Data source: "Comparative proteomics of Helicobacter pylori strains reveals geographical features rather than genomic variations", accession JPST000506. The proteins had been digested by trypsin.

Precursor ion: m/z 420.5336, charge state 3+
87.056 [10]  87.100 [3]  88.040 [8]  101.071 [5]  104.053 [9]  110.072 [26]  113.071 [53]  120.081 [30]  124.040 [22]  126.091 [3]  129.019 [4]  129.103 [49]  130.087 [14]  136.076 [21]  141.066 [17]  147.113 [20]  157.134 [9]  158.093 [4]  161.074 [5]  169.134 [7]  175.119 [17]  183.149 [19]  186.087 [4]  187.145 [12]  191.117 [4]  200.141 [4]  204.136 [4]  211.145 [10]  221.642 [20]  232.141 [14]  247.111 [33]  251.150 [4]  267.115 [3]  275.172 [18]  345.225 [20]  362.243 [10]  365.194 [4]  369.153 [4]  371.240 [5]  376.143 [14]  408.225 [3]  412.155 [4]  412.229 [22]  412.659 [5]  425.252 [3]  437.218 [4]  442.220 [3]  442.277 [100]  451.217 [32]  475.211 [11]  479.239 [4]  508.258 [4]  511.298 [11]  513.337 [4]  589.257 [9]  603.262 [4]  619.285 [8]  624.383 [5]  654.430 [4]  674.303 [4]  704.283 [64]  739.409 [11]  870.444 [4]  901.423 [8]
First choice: GMGGAM(ox)DLVHGAK
Est. probability: 70%
Alternative assignments: GM(ox)GGAMDLVHGAK, 25%
Positional isomers that this scan does not fully resolve.
From protein: Succinyl-CoA:3-ketoacid coenzyme A transferase subunit B (scoB, P56007) | Location: 121-133 | Protein's organism: Helicobacter pylori | Neutral mass: 1258.579 Da
Marked peaks for the first candidate:
  88.040 D immonium
  104.053 M immonium
  110.072 H immonium
  129.103 y1-18
  130.087 y1-17
  147.113 y1
  161.074 a2
  200.141 y2-18
  275.172 y3
  412.229 y4
  479.239 y9^2+
  511.298 y5
  624.383 y6
  739.409 y7